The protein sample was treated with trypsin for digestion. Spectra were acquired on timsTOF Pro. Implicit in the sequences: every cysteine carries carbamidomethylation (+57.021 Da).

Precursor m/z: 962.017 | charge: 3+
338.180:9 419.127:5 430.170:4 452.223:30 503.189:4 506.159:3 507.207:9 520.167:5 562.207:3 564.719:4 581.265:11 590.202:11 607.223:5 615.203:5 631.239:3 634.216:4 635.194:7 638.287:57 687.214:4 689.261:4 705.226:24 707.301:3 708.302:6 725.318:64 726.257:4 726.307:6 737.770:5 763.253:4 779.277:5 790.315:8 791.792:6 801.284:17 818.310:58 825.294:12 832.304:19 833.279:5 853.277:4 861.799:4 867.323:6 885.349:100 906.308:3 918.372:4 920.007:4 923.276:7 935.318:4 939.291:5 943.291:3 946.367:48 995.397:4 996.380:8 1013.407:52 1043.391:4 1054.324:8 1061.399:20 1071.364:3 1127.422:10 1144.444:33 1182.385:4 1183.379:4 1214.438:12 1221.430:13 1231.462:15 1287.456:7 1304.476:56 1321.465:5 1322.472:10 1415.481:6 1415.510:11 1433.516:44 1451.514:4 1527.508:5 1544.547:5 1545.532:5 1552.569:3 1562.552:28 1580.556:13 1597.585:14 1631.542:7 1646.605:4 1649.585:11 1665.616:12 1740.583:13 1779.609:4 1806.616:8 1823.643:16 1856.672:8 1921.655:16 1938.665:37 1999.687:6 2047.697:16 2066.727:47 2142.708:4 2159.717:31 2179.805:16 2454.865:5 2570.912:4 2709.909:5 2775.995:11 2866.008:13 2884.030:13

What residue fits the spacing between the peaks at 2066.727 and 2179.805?
The residue mass of leucine or isoleucine (L/I) is 113.084, which matches the gap of 113.078.

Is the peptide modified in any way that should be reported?
None.

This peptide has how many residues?
22 residues.

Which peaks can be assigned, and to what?
y2 = 338.18; y3 = 452.22; y4 = 581.27; y5 = 638.29; y6 = 725.32; y7 = 885.35; y8 = 1013.41; y8++ = 507.21; y9 = 1144.44; y10 = 1304.48; y11 = 1433.52; y12 = 1562.55; y13++ = 832.30; y14 = 1823.64; y15 = 1938.67; y16 = 2066.73; y17 = 2179.81; y19 = 2454.87; b3 = 430.17; b4 = 590.20; b5 = 705.23; b6 = 818.31; b7 = 946.37; b8 = 1061.40; b9 = 1221.43; b10 = 1322.47; b11 = 1451.51; b12 = 1580.56; b13 = 1740.58; b15 = 1999.69; b16 = 2159.72; b21 = 2709.91; y6-H2O = 707.30; y8-H2O = 995.40; y8-NH3 = 996.38; y9-NH3 = 1127.42; y10-NH3 = 1287.46; y11-H2O = 1415.51; y12-H2O = 1544.55; y12-NH3 = 1545.53; y14-NH3 = 1806.62; b5-H2O = 687.21; b6-NH3 = 801.28; b8-H2O = 1043.39; a4 = 562.21; a6 = 790.32; a7 = 918.37; a12 = 1552.57; precursor = 2884.03; NCDI internal = 503.19; CTEE internal = 520.17

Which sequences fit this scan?
WENCDIQDCTEECMQCSGENYR
Confidence in the match: near certain, 99%

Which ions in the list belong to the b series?
b3, b4, b5, b6, b7, b8, b9, b10, b11, b12, b13, b15, b16 and b21.

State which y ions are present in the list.
y2, y3, y4, y5, y6, y7, y8, y9, y10, y11, y12, y13, y14, y15, y16, y17 and y19.

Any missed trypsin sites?
No, none.

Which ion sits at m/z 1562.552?
At m/z 1562.552 the ion is y12, which denotes the last 12 residues (EECMQCSGENYR), charge 1+.